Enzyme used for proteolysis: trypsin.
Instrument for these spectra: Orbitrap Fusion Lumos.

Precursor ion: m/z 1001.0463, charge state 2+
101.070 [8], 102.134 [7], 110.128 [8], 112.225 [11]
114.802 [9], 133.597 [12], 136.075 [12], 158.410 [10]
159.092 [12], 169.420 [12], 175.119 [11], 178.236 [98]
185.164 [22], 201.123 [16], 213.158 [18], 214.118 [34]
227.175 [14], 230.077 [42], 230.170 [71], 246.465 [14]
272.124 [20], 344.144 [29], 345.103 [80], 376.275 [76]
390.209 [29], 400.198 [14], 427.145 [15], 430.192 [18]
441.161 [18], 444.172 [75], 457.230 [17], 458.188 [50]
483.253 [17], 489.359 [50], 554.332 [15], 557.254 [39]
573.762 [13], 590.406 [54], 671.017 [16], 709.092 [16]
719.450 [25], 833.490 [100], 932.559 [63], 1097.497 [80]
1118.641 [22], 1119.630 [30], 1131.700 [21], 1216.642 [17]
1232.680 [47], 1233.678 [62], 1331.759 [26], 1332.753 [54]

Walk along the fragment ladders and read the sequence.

Precursor: m/z 1001.0463; charge: 2+; neutral mass: 2000.078 Da.

Beginning at water plus a proton (19.018), read the y ions from the C-terminus:
y1 376.275: +357.257 = K(+229.16)
y2 489.359: +113.084 = L/I
y3 590.406: +101.047 = T
y4 719.450: +129.044 = E
y5 833.490: +114.040 = N
y6 932.559: +99.069 = V
y7 1118.641: +186.082 = W
y8 1232.680: +114.039 = N
y9 1331.759: +99.079 = V
Gap from the last y ion to MH+: 669.33 = an open gap

Take a proton (1.007) as the start and read the b series from the N-terminus:
b2 214.118: +213.111 = a gap that may be G + R, or N + V (this step gives no order)
b4 444.172: +230.054 = a mass that would fit D + D
b5 557.254: +113.082 = L/I

Given the precursor mass, the b ion at 557.254 and the y ion at 1331.759 break bonds that are 113.08 apart: L/I

So far the sequence reads (213.111 Da)(230.054 Da)LLVNWVNETLK[TMT6plex], with masses in place of the unread parts. L = Leu or Ile.

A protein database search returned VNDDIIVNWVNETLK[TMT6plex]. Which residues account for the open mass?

213.111 Da is VN, whose residues add up to 213.111.
230.054 Da is DD, whose residues add up to 230.054.
Its calculated mass is 2000.078 Da, and the precursor gives 2000.078.

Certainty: almost certain
Fragment ions:
immonium W: 159.09
b2: 214.12
intact tag: 230.17
internal DDI: 344.14
internal NDD: 345.10
y1: 376.28
internal VNW: 400.20
b4-NH3: 427.15
b4: 444.17
internal DDII: 457.23
internal NDDI: 458.19
y2: 489.36
b5: 557.25
y3: 590.41
y4: 719.45
y5: 833.49
y6: 932.56
y7: 1118.64
y8: 1232.68
y8 13C: 1233.68
y9: 1331.76